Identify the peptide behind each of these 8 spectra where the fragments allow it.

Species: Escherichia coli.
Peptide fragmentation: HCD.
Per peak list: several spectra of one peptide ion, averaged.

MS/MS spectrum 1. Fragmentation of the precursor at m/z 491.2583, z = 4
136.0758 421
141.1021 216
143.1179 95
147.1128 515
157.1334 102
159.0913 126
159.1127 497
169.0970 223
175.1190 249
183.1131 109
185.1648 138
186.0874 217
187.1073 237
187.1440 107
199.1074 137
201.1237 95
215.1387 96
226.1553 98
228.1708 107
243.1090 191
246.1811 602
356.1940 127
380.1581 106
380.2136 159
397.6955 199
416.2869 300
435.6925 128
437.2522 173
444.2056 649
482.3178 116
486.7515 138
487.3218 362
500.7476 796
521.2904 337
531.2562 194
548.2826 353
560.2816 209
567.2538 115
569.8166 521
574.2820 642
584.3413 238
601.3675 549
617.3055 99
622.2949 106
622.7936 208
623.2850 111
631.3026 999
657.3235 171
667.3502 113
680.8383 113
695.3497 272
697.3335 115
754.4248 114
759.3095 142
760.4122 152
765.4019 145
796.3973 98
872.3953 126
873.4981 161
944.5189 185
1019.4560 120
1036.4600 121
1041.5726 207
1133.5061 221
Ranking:
1) KPGMDRSDLFNVN(deam)AGIVK (0.50)
2) KPGMDRSDLFN(deam)VNAGIVK (0.45)
These differ only in where the modification sits.
Fragment matches (top candidate): 147.1128: y1, 226.1553: b2, 228.1708: y2-H2O, 246.1811: y2, 416.2869: y4, 435.6925: b8-NH3²⁺, 444.2056: b8²⁺, 486.7515: parent-H2O⁴⁺, 487.3218: y5, 500.7476: b9²⁺, 574.2820: b10²⁺, 622.2949: b11-H2O²⁺, 622.7936: b11-NH3²⁺, 623.2850: b11-NH3²⁺+i, 631.3026: b11²⁺, 680.8383: b12²⁺

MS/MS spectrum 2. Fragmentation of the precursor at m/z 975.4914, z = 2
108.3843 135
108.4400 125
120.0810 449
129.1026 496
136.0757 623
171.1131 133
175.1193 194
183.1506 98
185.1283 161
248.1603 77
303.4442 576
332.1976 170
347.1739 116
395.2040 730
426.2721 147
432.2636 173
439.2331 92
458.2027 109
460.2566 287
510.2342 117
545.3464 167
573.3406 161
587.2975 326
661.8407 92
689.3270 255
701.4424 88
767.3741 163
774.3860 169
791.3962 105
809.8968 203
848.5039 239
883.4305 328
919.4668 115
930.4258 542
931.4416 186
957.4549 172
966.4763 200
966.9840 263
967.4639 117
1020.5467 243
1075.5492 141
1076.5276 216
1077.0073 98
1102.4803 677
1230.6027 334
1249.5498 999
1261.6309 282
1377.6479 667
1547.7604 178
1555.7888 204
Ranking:
1) LAFAGLKFGDYGSIDYGR (0.99)
Fragment matches: 120.0810: imm(F), 136.0757: imm(Y), 171.1131: int. GL, 175.1193: y1, 185.1283: b2, 332.1976: b3, 347.1739: int. AFAG, 395.2040: y3, 432.2636: a5, 460.2566: b5, 510.2342: y4, 545.3464: a6, 573.3406: b6, 689.3270: y12²⁺, 701.4424: b7, 767.3741: y7, 774.3860: y14²⁺, 809.8968: y15²⁺, 848.5039: b8, 883.4305: y16²⁺, 930.4258: y8, 931.4416: y8+i, 966.9840: parent-NH3²⁺, 1020.5467: b10, 1102.4803: y10, 1249.5498: y11, 1377.6479: y12, 1547.7604: y14, 1555.7888: b15

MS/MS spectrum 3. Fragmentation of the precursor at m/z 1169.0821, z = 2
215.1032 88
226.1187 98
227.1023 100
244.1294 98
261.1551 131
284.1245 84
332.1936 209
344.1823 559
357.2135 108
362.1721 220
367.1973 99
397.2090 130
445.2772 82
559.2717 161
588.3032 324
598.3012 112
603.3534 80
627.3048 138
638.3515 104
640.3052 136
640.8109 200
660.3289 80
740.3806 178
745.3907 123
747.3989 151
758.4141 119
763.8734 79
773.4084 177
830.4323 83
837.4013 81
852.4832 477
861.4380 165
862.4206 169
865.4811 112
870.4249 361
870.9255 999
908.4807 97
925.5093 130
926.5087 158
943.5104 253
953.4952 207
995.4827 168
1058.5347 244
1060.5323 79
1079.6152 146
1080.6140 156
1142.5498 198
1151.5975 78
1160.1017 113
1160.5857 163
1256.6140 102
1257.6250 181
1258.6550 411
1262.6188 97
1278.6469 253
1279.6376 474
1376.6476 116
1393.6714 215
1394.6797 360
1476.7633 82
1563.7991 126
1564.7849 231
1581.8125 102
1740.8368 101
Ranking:
1) KIDSDTLGLN(deam)GFNVN(deam)GSGTIANK (0.75)
2) KIDSDTLGLN(deam)GFN(deam)VNGSGTIANK (0.25)
These differ only in where the modification sits.
Fragment matches (top candidate): 244.1294: y2-NH3, 261.1551: y2, 332.1936: y3, 357.2135: b3, 445.2772: y4, 559.2717: b5, 603.3534: y6, 640.3052: y13²⁺, 640.8109: y13²⁺+i, 660.3289: b6, 745.3907: y15-H2O²⁺, 747.3989: y8, 773.4084: b7, 830.4323: b8, 862.4206: y9, 925.5093: b9-H2O, 926.5087: b9-NH3, 943.5104: b9, 1058.5347: b10, 1160.1017: parent-H2O²⁺, 1160.5857: parent-NH3²⁺, 1262.6188: b12, 1279.6376: y13, 1376.6476: b13, 1394.6797: y14, 1564.7849: y16

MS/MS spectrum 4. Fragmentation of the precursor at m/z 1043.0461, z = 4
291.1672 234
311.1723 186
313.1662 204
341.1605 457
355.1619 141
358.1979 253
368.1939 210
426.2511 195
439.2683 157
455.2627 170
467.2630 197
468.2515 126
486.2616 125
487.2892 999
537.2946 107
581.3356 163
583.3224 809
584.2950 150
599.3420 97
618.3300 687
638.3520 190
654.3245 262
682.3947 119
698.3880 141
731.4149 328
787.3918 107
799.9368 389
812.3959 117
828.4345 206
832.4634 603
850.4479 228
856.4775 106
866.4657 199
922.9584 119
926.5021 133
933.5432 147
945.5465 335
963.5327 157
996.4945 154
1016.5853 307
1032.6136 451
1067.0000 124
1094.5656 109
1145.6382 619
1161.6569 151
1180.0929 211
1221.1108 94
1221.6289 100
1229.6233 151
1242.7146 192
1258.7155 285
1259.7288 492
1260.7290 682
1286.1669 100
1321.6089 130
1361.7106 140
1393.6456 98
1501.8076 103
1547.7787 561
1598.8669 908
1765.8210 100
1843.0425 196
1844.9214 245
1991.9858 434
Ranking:
1) LIDGTVFDSSVARGEPAEFPVNGVIPGWIEALTLMPVGSK (0.90)
Fragment matches: 291.1672: y3, 311.1723: int. PVN, 341.1605: int. PGW, 355.1619: int. GEPA, 368.1939: int. PVNG, 467.2630: int. PVNGV, 487.2892: y5, 581.3356: b6-H2O, 599.3420: b6, 618.3300: y6, 654.3245: int. PGWIEA, 731.4149: y7, 799.9368: y15²⁺, 832.4634: y8, 856.4775: y16²⁺, 922.9584: b18²⁺, 945.5465: y9, 996.4945: b19²⁺, 1016.5853: y10, 1145.6382: y11, 1180.0929: b23²⁺, 1221.1108: b24-NH3²⁺, 1221.6289: b24-NH3²⁺+i, 1229.6233: b24²⁺, 1258.7155: y12, 1286.1669: b25²⁺, 1361.7106: b13, 1501.8076: y14, 1547.7787: b15, 1598.8669: y15, 1844.9214: b18, 1991.9858: b19

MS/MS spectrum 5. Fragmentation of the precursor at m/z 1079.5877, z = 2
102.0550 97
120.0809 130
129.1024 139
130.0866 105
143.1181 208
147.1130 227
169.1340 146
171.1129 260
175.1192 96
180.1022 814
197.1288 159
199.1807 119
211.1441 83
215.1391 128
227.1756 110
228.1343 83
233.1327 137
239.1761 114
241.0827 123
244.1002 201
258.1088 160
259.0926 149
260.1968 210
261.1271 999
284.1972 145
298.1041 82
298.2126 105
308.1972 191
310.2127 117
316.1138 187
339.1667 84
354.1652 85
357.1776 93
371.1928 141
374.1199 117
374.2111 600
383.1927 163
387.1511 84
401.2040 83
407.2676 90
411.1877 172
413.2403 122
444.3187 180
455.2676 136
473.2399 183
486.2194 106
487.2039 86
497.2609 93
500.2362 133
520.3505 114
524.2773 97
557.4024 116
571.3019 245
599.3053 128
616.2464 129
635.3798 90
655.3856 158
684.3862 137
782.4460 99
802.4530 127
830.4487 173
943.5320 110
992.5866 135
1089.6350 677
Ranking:
1) LGIEEGIELN(deam)PPLFDLFLK (0.99)
Fragment matches: 102.0550: imm(E), 120.0809: imm(F), 129.1024: y1-H2O, 130.0866: y1-NH3, 143.1181: a2, 147.1130: y1, 171.1129: b2, 260.1968: y2, 284.1972: b3, 298.1041: int. EEG-H2O, 308.1972: int. PPL, 316.1138: int. EEG, 407.2676: y3, 413.2403: b4, 455.2676: int. PPLF, 473.2399: int. PLFD, 520.3505: y4, 524.2773: b5-H2O, 571.3019: a6, 599.3053: b6, 635.3798: y5, 782.4460: y6, 992.5866: y8, 1089.6350: y9

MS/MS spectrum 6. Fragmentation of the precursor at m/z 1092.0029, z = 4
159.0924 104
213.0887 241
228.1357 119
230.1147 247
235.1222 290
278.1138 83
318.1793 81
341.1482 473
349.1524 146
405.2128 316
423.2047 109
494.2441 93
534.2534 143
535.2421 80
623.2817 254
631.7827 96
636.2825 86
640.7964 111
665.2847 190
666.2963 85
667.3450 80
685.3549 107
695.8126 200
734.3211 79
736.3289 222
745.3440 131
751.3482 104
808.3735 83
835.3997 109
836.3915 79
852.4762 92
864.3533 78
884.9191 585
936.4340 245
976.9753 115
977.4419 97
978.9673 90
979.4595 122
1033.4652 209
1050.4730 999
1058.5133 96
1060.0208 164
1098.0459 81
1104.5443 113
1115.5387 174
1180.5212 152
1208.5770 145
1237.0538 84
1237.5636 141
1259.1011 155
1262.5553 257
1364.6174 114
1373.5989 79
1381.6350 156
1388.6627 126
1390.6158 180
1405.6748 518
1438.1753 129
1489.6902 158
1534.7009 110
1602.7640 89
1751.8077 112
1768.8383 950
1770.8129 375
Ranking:
1) KMYAEQGGANPDQVLN(deam)MTWNYAIPHEPKSEEVAMESNGK (0.98)
Fragment matches: 159.0924: imm(W), 213.0887: int. PD, 228.1357: int. QV, 235.1222: int. PH, 278.1138: int. NY, 318.1793: y3, 341.1482: int. PDQ, 349.1524: int. NYA, 405.2128: y4, 423.2047: b3, 494.2441: b4, 534.2534: y5, 623.2817: b5, 631.7827: b12²⁺, 665.2847: y6, 666.2963: y6+i, 695.8126: b13²⁺, 734.3211: b6-NH3, 736.3289: y7, 745.3440: b14²⁺, 751.3482: b6, 808.3735: b7, 835.3997: y8, 836.3915: y15²⁺, 884.9191: y16²⁺, 936.4340: b9, 976.9753: y18²⁺, 1033.4652: b10-NH3, 1050.4730: b10, 1058.5133: y19²⁺, 1115.5387: y20²⁺, 1180.5212: y11, 1208.5770: y21²⁺, 1259.1011: y22²⁺, 1262.5553: b12, 1373.5989: b13-NH3, 1388.6627: y13-NH3, 1390.6158: b13, 1405.6748: y13, 1489.6902: b14, 1534.7009: y14, 1602.7640: b15, 1751.8077: y16-NH3, 1768.8383: y16, 1770.8129: y32-NH3²⁺

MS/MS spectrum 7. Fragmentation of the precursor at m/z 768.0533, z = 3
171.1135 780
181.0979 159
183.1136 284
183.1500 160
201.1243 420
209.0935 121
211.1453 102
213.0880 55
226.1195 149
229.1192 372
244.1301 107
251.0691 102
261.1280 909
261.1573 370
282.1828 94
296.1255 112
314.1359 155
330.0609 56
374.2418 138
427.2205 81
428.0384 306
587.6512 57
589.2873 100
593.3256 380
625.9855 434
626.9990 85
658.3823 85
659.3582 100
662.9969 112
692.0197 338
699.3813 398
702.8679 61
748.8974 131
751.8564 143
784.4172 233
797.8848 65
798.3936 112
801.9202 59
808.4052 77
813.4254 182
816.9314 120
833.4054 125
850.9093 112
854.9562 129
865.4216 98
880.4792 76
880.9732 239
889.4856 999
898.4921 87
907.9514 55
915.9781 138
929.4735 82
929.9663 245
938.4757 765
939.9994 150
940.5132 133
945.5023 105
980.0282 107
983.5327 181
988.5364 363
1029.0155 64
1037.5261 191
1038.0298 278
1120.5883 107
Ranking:
1) LDPTPIAH(ph)RTHGLNPNNLNK (0.99)
Fragment matches: 201.1243: a2, 229.1192: b2, 244.1301: y2-NH3, 261.1573: y2, 282.1828: int. PIA, 296.1255: int. DPT-H2O, 314.1359: int. DPT, 374.2418: y3, 427.2205: b4, 692.0197: y18³⁺, 699.3813: y6, 797.8848: y13²⁺, 798.3936: y13²⁺+i, 813.4254: y7, 833.4054: y14²⁺, 907.9514: b16²⁺, 929.4735: y16-H2O²⁺, 929.9663: y16-NH3²⁺, 938.4757: y16²⁺, 983.5327: y9, 1029.0155: y18-NH3²⁺, 1037.5261: y18²⁺, 1038.0298: y18²⁺+i, 1120.5883: y10

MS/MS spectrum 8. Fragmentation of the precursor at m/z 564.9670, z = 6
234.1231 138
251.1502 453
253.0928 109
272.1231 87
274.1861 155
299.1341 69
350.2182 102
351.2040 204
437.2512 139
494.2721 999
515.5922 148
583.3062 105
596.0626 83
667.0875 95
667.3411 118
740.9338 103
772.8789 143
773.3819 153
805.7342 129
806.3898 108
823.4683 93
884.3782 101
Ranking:
1) LHVLLRPEDLRVEEINDDNHAEGLIGYVR (0.60)
Fragment matches: 251.1502: b2, 274.1861: y2, 350.2182: b3, 437.2512: y3, 494.2721: y4